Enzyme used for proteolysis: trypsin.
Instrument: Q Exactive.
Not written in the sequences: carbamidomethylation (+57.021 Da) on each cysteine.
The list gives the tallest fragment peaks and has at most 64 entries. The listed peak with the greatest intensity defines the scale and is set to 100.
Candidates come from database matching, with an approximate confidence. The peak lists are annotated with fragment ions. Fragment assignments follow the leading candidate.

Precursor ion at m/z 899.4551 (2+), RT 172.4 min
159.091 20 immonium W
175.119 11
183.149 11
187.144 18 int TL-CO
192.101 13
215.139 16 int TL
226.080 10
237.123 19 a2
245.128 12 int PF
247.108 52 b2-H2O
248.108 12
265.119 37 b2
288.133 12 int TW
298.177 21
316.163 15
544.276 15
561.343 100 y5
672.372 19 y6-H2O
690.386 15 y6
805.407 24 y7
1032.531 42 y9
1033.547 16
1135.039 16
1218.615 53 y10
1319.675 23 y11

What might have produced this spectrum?
YTLTTWVQDEPFAVK, 99%